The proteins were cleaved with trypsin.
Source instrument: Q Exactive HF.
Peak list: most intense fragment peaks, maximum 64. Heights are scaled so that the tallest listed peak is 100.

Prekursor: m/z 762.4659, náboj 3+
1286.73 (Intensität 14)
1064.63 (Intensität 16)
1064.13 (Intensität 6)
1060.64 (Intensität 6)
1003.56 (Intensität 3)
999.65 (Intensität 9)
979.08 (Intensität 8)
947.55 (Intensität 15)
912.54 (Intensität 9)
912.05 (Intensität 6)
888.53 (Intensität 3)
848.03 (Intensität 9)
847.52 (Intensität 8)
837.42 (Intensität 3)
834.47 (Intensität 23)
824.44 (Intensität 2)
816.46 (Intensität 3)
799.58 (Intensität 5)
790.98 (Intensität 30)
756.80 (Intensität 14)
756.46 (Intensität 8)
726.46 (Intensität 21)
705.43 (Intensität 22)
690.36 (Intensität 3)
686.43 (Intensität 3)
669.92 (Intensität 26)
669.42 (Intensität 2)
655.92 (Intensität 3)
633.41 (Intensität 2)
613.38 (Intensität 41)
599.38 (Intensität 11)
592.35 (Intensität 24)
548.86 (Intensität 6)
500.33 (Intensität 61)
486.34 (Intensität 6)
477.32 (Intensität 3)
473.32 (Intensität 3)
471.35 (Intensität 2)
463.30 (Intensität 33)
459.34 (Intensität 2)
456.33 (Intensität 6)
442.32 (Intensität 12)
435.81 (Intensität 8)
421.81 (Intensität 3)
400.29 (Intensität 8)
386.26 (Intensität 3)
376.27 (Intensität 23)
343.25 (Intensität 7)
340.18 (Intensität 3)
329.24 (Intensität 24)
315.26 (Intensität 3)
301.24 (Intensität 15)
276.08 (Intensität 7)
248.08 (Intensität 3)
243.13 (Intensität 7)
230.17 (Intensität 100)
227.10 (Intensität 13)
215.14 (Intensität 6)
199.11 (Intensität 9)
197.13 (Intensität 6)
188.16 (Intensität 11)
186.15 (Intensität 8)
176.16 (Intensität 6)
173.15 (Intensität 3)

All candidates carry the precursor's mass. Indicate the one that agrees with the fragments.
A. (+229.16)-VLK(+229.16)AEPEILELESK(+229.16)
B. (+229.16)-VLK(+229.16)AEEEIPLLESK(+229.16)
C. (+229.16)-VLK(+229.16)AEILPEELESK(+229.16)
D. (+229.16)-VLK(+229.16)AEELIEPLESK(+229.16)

Option A.

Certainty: 0.99
Matched peaks:
mz,ion
230.17,tag ion
500.33,b5²⁺
613.38,b7²⁺
463.30,y2
790.98,b10²⁺
669.92,b8²⁺
329.24,b1
592.35,y3
376.27,y1
834.47,y5
705.43,y4
726.46,b9²⁺
947.55,y6
301.24,a1
1286.73,y9
756.80,parent-H2O³⁺+i
227.10,int(EP)
442.32,b2
912.54,b12²⁺+i
999.65,b5
199.11,int(EP-CO)
848.03,b11²⁺+i
400.29,b3²⁺
756.46,parent-H2O³⁺
979.08,y13²⁺
435.81,b4²⁺
847.52,b11²⁺
243.13,int(EI)
215.14,int(EI-CO)
912.05,b12²⁺
1060.64,y7
548.86,b6²⁺
799.58,b3
816.46,y5-H2O
340.18,int(PEI)
471.35,int(LK(+229.16))